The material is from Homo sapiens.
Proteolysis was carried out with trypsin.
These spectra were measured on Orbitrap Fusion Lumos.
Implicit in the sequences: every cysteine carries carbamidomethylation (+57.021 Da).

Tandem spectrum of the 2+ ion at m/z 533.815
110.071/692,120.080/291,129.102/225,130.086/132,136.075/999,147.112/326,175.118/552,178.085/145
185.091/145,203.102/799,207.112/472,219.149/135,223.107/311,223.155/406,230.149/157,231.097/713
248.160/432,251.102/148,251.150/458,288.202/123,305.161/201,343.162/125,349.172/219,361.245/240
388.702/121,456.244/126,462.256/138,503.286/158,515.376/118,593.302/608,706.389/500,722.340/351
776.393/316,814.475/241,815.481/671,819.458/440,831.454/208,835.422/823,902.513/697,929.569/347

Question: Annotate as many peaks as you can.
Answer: 147.112 [y1 +K], 248.160 [y2 +T], 361.245 [y3 +L], 929.569 [y8], 251.150 [b2 +HL], 593.302 [b5 +DNL], 706.389 [b6 +L], 819.458 [b7 +L], 129.102 [y1-H2O], 130.086 [y1-NH3], 230.149 [y2-H2O], 902.513 [b8-H2O], 223.155 [a2], 343.162 [internal-LDN], 456.244 [internal-LDNL], 110.071 [immonium H]

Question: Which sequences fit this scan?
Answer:
1. HLDNLLLTK: 99%

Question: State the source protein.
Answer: Phosphatidylinositol 3-kinase catalytic subunit type 3 (PIK3C3, Q8NEB9), residues 745 to 753.

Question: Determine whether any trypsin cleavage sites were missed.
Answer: There are none.